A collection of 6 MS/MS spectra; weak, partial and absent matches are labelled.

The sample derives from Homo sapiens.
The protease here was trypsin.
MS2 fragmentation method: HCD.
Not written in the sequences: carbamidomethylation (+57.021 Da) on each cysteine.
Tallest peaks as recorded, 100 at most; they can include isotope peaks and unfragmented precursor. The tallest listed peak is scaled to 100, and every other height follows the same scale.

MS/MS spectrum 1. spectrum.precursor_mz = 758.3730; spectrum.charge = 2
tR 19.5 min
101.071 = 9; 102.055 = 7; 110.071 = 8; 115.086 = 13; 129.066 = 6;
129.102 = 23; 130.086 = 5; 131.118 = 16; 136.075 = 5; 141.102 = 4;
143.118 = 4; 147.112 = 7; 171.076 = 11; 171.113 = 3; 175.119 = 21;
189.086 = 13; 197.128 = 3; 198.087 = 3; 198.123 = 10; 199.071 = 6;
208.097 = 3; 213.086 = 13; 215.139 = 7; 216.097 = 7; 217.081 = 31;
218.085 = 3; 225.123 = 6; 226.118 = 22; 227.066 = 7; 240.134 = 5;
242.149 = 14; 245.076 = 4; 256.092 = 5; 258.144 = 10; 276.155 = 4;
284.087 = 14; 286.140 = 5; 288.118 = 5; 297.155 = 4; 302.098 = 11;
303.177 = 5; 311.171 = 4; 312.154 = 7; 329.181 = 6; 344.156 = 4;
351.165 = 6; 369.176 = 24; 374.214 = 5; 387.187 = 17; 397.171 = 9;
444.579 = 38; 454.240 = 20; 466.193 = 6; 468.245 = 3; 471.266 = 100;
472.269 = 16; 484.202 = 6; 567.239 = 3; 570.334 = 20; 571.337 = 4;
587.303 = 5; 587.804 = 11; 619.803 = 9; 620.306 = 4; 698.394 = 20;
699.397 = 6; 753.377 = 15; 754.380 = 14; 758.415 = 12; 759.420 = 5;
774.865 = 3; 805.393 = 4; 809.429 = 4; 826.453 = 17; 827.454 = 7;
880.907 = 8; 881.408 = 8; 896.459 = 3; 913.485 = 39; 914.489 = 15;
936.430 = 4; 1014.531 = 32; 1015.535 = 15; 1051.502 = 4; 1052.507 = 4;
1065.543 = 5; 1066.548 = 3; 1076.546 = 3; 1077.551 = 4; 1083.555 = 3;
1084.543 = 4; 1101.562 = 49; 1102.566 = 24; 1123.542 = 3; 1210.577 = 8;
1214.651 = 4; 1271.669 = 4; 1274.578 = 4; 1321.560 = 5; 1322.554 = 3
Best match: EN(deam)GLSTSQQVPAQR, 0.99
Error: -0.7 ppm
Fragment matches:
471.27	y4
1101.56	y10
913.49	y8
1014.53	y9
217.08	a2
1102.57	y10 M+1
175.12	y1
570.33	y5
698.39	y6
454.24	y4-17
826.45	y7
472.27	y4 M+1
914.49	y8 M+1
1015.54	y9 M+1
284.09	b3-18
189.09	int ST
171.08	int ST-18
302.10	b3
258.14	int GLS
101.07	immonium Q
397.17	b4-18
227.07	b2-18
102.06	a1
216.10	int SQ
827.45	y7 M+1
484.20	b5-18
699.40	y6 M+1
240.13	int GLS-18
303.18	y2
374.21	y3
286.14	int N(deam)GL
571.34	y5 M+1
1214.65	y11
245.08	b2
809.43	y7-17
297.16	int PAQ
143.12	int GL-28
1271.67	y12
344.16	int SQQ
1084.54	y10-17
1083.56	y10-18
171.11	int GL
218.09	a2 M+1
197.13	int VP
896.46	y8-17
198.09	int SQ-18

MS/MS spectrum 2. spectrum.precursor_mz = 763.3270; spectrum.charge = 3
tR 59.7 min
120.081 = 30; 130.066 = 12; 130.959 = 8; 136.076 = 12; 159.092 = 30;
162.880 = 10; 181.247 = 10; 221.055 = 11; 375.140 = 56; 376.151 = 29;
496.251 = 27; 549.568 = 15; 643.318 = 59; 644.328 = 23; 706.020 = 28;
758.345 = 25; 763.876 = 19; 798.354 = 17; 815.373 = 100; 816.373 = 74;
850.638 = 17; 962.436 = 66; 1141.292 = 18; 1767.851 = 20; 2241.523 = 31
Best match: YQ(deam)GAADSAPYDWFGDFSSFR, 0.65; or YQGAADSAPYDWFGDFSSFR as its M+1 isotope, 0.25
The extra dalton could be deamidation or an isotope peak.
Fragment matches for the first candidate:
815.37	y7
816.37	y7 M+1
962.44	y8
643.32	y5
159.09	immonium W
120.08	immonium F
376.15	int PYD
496.25	y4
758.35	y6
136.08	immonium Y

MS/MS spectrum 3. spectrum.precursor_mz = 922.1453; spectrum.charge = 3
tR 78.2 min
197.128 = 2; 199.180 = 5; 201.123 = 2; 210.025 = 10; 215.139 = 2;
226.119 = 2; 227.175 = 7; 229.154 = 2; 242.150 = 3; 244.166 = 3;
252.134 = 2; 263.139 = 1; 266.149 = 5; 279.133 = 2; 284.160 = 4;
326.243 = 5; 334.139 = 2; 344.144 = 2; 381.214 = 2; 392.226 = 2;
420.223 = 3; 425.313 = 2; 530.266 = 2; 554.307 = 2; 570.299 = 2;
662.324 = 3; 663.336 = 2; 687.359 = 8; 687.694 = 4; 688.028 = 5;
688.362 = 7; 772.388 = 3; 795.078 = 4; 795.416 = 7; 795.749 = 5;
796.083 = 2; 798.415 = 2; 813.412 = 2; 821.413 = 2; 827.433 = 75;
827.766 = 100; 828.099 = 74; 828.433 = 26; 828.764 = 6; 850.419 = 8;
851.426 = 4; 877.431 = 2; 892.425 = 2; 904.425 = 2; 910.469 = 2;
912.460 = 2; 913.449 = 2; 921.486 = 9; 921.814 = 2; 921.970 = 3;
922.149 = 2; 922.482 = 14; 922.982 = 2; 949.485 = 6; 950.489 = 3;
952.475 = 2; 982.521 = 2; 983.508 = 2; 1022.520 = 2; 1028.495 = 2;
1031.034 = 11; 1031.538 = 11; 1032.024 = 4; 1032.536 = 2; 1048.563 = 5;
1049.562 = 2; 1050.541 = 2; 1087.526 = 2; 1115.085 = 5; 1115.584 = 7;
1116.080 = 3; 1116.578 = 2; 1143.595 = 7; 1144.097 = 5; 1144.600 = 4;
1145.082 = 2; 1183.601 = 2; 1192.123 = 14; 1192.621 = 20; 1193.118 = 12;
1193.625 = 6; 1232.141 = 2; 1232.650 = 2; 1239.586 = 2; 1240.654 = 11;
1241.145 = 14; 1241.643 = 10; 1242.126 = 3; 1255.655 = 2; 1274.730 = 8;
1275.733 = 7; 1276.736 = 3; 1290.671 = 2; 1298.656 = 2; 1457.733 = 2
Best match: SPVPPGPAPPLQFYPQGPRFSVQGSR as its M+1 isotope, 0.90
Fragment matches:
827.77	y23(3+) M+1
827.43	y23(3+)
828.10	y23(3+) M+2
828.43	y23(3+) M+3
1192.62	y22(2+) M+1
1241.15	y23(2+) M+1
1192.12	y22(2+)
1193.12	y22(2+) M+2
1240.65	y23(2+)
1031.03	y18(2+)
1031.54	y18(2+) M+1
1241.64	y23(2+) M+2
1143.60	y21(2+)
1115.58	y20(2+) M+1
1193.63	y22(2+) M+3
1144.10	y21(2+) M+1
1115.09	y20(2+)
266.15	b3-18
1144.60	y21(2+) M+2
284.16	b3
420.22	int PPGPA
1116.08	y20(2+) M+2
982.52	y17(2+)
381.21	b4
226.12	int GPA
921.81	p(3+)
1232.65	y23-17(2+) M+1
922.15	p(3+) M+1
1232.14	y23-17(2+)
252.13	int PPG
813.41	y14(2+)
1298.66	y12-17
1116.58	y20(2+) M+3
1022.52	y18-17(2+)
1183.60	y22-17(2+)
877.43	y15(2+)

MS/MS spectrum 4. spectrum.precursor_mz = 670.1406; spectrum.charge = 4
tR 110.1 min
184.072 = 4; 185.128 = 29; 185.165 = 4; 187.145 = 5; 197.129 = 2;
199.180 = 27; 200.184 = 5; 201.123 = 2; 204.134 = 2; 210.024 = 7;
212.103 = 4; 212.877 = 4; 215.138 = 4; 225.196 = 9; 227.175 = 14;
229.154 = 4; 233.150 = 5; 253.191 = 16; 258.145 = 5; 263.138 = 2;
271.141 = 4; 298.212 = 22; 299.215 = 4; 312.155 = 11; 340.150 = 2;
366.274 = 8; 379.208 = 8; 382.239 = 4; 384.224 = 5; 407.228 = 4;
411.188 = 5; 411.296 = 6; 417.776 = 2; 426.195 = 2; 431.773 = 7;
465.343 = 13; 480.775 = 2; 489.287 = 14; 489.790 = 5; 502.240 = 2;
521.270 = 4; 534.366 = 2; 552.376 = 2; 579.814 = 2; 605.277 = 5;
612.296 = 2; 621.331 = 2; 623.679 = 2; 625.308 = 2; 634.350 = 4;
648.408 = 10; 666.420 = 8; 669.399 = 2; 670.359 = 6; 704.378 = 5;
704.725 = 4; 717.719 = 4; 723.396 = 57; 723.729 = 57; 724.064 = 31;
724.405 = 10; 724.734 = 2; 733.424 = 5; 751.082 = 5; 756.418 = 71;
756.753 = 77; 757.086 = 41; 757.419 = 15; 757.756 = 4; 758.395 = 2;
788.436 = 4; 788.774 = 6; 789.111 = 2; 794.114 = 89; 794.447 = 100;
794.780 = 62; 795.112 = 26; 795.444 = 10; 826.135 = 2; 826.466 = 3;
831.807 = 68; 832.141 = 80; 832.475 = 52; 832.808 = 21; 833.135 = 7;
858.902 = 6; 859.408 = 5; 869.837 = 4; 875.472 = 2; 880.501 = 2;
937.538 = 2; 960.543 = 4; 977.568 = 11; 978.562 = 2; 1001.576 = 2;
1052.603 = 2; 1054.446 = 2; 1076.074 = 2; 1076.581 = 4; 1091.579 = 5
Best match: ALILVGLERVVNLERLMHLEFGR, 0.99
Error: +2.7 ppm
Fragment matches:
794.45	y20(3+) M+1
794.11	y20(3+)
832.14	y21(3+) M+1
756.75	y19(3+) M+1
756.42	y19(3+)
831.81	y21(3+)
794.78	y20(3+) M+2
723.73	y18(3+) M+1
723.40	y18(3+)
832.48	y21(3+) M+2
757.09	y19(3+) M+2
724.06	y18(3+) M+2
185.13	b2
199.18	int LI-28
795.11	y20(3+) M+3
298.21	b3
832.81	y21(3+) M+3
757.42	y19(3+) M+3
227.18	int LI
724.41	y18(3+) M+3
379.21	y3
411.30	b4
200.18	int LI-28 M+1
299.22	b3 M+1
1076.58	y18-17(2+) M+1
1076.07	y18-17(2+)
758.40	y6
621.33	y5
579.81	y9(2+)
623.68	y15(3+)

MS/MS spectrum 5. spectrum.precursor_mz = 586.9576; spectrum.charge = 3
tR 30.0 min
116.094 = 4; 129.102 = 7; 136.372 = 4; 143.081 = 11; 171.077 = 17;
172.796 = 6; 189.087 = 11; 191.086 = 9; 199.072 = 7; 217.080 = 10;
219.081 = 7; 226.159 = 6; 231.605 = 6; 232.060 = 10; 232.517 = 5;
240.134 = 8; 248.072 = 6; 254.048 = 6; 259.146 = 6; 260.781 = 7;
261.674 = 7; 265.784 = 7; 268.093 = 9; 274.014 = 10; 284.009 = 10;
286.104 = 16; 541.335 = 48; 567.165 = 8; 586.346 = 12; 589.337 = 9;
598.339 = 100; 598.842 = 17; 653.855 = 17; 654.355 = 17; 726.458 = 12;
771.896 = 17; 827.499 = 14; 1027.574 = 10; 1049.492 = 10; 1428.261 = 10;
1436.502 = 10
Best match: N(deam)TSMEPAAETGKPPTVK, 0.90
Error: +0.2 ppm
Fragment matches:
598.34	y12(2+)
541.34	y5
598.84	y12(2+) M+1
654.36	y13-18(2+) M+1
653.86	y13-18(2+)
771.90	y15(2+)
286.10	b3-18
827.50	y8
726.46	y7
143.08	int AA
189.09	a2
217.08	b2
1027.57	y10
191.09	int SM-28
589.34	y12-18(2+)
240.13	int PAA
199.07	b2-18
129.10	y1-18
219.08	int SM

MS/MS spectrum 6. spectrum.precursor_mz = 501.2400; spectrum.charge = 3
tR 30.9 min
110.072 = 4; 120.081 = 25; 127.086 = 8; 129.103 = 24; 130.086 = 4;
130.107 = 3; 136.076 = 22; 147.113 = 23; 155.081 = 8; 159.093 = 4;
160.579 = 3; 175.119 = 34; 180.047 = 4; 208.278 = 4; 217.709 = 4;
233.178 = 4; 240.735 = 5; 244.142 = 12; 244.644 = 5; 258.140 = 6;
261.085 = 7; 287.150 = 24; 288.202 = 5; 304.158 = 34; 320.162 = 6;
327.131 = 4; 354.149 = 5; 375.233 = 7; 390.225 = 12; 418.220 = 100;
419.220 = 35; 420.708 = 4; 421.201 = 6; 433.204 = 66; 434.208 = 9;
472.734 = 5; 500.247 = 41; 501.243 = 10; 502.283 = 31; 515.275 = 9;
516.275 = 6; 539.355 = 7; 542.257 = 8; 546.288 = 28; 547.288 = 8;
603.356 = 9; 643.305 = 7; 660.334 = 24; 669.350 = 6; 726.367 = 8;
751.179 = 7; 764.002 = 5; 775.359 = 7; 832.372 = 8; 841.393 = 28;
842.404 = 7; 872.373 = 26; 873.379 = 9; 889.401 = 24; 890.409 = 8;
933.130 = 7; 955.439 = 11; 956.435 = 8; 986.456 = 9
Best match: FRNPPGGDNLEER as its M+1 isotope, 0.90
Fragment matches:
418.22	b3
433.20	y3
419.22	b3 M+1
304.16	y2
175.12	y1
546.29	y4
841.39	b8
872.37	y8-17
120.08	immonium F
660.33	y5
287.15	b2-17
889.40	y8
390.23	a3
955.44	b9
434.21	y3 M+1
986.46	y9
873.38	y8-17 M+1
515.28	b4
547.29	y4 M+1
956.44	b9 M+1
832.37	y7
542.26	y10(2+)
127.09	int PG-28
155.08	int PG
890.41	y8 M+1
726.37	b7
842.40	b8 M+1
643.31	y5-17
775.36	y6
516.28	b4 M+1
421.20	b8(2+)
669.35	b6
258.14	b4(2+)
327.13	int PGGD